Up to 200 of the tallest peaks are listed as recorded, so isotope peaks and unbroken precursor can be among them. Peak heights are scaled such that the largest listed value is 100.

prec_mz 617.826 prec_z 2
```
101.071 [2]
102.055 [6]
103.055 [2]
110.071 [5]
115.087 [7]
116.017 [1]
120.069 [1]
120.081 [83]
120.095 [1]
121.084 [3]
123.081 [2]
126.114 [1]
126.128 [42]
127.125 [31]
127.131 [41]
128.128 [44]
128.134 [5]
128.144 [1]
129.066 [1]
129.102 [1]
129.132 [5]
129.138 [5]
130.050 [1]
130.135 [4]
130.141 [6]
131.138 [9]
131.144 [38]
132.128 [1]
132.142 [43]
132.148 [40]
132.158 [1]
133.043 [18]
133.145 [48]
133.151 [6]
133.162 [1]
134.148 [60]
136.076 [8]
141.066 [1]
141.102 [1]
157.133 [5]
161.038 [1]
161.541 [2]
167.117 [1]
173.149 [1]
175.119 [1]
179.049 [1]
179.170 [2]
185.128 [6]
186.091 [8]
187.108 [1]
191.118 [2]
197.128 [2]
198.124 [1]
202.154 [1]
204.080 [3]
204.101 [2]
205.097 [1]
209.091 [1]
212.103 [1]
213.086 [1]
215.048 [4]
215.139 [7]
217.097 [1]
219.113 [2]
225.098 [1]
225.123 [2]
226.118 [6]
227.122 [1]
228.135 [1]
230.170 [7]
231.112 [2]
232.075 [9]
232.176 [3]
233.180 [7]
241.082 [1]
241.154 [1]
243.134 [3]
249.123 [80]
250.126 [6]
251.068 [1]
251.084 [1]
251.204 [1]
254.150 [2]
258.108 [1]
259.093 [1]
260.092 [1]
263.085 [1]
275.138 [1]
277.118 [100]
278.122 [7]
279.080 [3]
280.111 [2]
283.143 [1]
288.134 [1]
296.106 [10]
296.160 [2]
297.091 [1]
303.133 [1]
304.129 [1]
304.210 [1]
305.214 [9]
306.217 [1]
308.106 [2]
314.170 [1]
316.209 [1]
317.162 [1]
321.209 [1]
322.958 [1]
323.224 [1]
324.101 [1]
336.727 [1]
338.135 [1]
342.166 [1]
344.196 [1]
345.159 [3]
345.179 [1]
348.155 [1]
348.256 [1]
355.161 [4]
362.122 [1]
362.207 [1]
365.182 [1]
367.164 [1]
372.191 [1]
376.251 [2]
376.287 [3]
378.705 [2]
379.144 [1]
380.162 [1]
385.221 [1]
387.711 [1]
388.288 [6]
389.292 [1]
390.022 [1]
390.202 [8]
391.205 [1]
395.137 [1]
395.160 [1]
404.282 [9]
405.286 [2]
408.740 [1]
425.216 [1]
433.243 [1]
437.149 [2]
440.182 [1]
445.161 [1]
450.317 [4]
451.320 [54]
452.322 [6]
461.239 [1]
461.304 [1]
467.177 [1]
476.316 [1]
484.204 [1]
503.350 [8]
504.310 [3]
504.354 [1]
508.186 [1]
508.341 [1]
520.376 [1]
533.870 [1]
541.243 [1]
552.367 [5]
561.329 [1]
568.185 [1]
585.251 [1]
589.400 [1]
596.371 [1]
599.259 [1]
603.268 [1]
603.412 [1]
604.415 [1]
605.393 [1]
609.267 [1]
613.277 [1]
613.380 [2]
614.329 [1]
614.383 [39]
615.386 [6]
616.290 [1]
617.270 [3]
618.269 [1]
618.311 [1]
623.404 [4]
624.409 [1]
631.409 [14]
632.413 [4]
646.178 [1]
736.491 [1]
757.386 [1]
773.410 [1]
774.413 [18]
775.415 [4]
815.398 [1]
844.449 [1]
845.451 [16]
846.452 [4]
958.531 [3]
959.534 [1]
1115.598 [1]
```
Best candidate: FEIAC(+57.02)YK(+304.21)
Match confidence: 95%
Not ruled out: -
Formula: C51[13C]7H88N10[15N]2O15S; Matched intensity: 80%; Cleavages seen: 5 of 6; Protein match: Ribosome maturation protein SBDS (SBDS, Q9Y3A5); Position in protein: 27-33; Observed mass: 1233.637 Da
Peak assignments:
102.06	E immonium
120.08	F immonium
121.08	F immonium isotope
126.13	reporter
127.13	reporter
127.13	reporter
128.13	reporter
128.13	reporter
129.13	reporter
129.14	reporter
130.14	reporter
130.14	reporter
131.14	reporter
131.14	reporter
132.14	reporter
132.15	reporter
133.04	C(cam) immonium
133.15	reporter
133.15	reporter
134.15	reporter
136.08	Y immonium
157.13	int. IA-CO
185.13	int. IA
204.08	int. AC(+57.02)-CO
215.14	int. EI-CO
225.12	int. EI-H2O
232.08	int. AC(+57.02)
243.13	int. EI
249.12	a2
250.13	a2 isotope
277.12	b2
278.12	b2 isotope
296.11	int. C(+57.02)Y-CO
296.16	int. EIA-H2O
305.21	intact tag
306.22	intact tag isotope
314.17	int. EIA
324.10	int. C(+57.02)Y
345.16	int. IAC(+57.02)
362.21	a3
372.19	b3-H2O
390.20	b3
391.21	b3 isotope
395.14	int. AC(+57.02)Y
433.24	a4
451.32	y1
452.32	y1 isotope
461.24	b4
596.37	y2-H2O
614.38	y2
615.39	y2 isotope
757.39	y3-NH3
774.41	y3
775.42	y3 isotope
845.45	y4
846.45	y4 isotope
958.53	y5
959.53	y5 isotope

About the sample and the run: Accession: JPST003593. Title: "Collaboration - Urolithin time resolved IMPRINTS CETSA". The sample material stems from Homo sapiens. Recorded for this sample: strain: HEK293; material: cells; fraction: 8. Proteolysis: trypsin. How were the spectra acquired? On Q Exactive, using HCD.